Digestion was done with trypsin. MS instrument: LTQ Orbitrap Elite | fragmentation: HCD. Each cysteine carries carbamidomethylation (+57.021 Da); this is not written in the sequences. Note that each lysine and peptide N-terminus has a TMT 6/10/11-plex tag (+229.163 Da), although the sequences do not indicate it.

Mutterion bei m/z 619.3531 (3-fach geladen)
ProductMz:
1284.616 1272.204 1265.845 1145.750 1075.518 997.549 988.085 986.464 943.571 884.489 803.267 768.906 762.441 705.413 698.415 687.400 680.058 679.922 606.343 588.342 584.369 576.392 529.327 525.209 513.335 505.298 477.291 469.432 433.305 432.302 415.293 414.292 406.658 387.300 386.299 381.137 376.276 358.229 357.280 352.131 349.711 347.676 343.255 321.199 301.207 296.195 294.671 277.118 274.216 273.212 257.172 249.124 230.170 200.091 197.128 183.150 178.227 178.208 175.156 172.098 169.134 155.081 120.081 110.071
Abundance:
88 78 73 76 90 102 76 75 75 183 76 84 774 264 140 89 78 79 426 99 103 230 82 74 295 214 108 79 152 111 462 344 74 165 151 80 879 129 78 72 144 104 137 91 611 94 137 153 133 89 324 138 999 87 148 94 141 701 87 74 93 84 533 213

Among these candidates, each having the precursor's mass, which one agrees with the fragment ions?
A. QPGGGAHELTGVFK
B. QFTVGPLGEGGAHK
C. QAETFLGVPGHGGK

Chosen: B (QFTVGPLGEGGAHK). Matched fragment ions of the b and y series: 2 for A, 14 for B and 3 for C.

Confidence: almost certain, 99%
Assigned peaks: 230.17 cleaved tag | 376.28 y1 | 762.44 b5 | 120.08 imm(F) | 606.34 b3 | 257.17 y2 2+ | 513.34 y2 | 705.41 b4 | 505.30 b2 | 110.07 imm(H) | 884.49 y7 | 349.71 y5 2+ | 698.42 y5 | 249.12 int. FT | 358.23 b1 | 584.37 y3 | 997.55 y8 | 588.34 b3-H2O | 321.20 y4 2+ | 687.40 b4-H2O | 155.08 int. GP